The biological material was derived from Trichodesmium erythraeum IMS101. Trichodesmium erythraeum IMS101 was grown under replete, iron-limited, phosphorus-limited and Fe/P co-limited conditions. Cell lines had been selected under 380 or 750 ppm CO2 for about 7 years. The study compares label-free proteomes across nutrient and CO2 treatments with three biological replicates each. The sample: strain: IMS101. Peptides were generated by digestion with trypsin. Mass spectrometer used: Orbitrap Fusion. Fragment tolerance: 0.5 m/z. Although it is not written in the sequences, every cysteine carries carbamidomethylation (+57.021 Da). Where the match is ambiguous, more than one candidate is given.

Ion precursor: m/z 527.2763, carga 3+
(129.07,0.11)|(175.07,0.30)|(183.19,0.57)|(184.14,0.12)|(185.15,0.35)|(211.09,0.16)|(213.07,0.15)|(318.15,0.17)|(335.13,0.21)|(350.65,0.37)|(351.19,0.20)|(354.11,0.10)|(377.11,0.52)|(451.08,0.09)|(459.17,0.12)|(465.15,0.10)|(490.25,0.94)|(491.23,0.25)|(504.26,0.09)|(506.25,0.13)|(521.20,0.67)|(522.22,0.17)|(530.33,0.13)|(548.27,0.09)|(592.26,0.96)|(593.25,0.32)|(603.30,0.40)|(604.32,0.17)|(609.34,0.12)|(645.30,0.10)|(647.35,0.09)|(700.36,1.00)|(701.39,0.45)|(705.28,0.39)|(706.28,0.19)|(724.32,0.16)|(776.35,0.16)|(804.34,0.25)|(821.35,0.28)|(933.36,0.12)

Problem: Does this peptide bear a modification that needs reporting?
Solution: Nope.

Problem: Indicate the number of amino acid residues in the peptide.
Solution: Length: 14 residues.

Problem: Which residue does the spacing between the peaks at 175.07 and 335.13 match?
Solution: Taking the difference yields 160.06, in agreement with cysteine (C) with carbamidomethylation, residue mass 160.03.

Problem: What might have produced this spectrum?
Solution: IVYTAVEVLAGECR [0.99]

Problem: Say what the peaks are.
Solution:
m/z 592.26: y5+
m/z 521.20: y4+
m/z 603.30: y11++
m/z 705.28: y6+
m/z 185.15: a2+
m/z 593.25: y5+ isotope
m/z 175.07: y1+
m/z 804.34: y7+
m/z 335.13: y2+
m/z 706.28: y6+ isotope
m/z 318.15: y2-NH3+
m/z 522.22: y4+ isotope
m/z 776.35: b7+
m/z 213.07: b2+
m/z 530.33: b10++ or b5-H2O+
m/z 459.17: b4-H2O+ or y8-NH3++
m/z 933.36: y8+
m/z 647.35: b6+
m/z 548.27: b5+